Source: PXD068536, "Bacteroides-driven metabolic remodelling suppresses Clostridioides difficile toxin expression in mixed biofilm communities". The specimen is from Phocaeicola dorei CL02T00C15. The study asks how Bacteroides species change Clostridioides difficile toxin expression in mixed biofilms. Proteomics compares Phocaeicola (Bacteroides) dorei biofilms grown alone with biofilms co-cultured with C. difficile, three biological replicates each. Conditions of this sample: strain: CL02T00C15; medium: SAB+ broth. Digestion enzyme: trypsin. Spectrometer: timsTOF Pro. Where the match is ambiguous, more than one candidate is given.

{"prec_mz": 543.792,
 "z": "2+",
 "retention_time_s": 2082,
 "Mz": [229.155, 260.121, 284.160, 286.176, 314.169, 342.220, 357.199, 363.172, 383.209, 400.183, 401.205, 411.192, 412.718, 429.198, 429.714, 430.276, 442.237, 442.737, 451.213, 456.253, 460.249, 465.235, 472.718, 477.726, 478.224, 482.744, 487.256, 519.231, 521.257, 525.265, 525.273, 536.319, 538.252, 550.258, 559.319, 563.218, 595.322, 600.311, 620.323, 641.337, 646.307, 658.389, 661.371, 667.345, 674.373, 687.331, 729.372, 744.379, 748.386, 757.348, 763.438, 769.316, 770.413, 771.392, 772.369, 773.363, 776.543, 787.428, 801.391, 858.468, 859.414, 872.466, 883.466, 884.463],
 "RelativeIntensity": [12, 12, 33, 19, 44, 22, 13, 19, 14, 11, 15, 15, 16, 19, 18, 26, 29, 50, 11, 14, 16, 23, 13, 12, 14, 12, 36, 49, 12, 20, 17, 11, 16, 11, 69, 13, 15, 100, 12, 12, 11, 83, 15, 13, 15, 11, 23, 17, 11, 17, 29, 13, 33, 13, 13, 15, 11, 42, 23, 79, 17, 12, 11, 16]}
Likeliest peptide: EVAEVEALAR (99%)
PTMs: none; Share of listed intensity explained: 27%; Backbone bonds with an ion: 5 of 9; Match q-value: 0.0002
Ion assignments: 430.28: y(4)+, 559.32: y(5)+, 658.39: y(6)+, 787.43: y(7)+, 858.47: y(8)+, 429.20: b(4)+, 411.19: b(4)-H2O+, 401.21: a(4)+, 314.17: int EAL